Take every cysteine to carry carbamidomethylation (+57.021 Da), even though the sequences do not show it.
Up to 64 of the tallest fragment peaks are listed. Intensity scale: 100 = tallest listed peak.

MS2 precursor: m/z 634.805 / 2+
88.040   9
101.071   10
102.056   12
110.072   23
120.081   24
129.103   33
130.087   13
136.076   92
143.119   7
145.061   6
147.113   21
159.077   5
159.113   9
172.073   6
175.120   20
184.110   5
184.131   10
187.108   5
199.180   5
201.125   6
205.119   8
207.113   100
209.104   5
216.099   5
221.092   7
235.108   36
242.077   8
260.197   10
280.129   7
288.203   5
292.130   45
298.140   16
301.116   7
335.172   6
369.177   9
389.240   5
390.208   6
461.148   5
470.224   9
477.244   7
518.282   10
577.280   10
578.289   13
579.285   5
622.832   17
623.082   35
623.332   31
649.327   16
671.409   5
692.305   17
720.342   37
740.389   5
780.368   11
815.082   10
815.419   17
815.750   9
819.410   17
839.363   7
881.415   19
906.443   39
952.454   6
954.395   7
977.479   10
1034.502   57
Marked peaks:
mz,ion
207.113,a2
136.076,Y immonium
1034.502,y10
292.130,b3
906.443,y8
720.342,y6
235.108,b2
129.103,y1-H2O
147.113,y1
819.410,y7
130.087,y1-NH3
102.056,E immonium
260.197,y2
518.282,y4
977.479,y9
88.040,D immonium
159.113,internal-SV-CO
221.092,internal-YG
187.108,internal-SV
461.148,internal-SDEE
159.077,internal-AS
216.099,internal-GAS
389.240,y3
Proposed peptides:
* AYGASVSDEELK	secure, 99%
Modifications: none
Chemical formula: C54H85N13O22
Share of listed intensity explained: 56%
Cleavages seen: 9 of 11
Protein match: MICOS complex subunit MIC19 (CHCHD3, Q9NX63)
Protein's organism: Homo sapiens
Neutral mass: 1267.595 Da
Order not shown by the fragments: A1-Y2, S7-D8

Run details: The sample was sourced from Homo sapiens. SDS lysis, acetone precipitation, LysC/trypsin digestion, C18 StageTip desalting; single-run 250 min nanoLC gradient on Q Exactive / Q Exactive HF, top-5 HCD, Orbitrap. The method of fragmentation was HCD.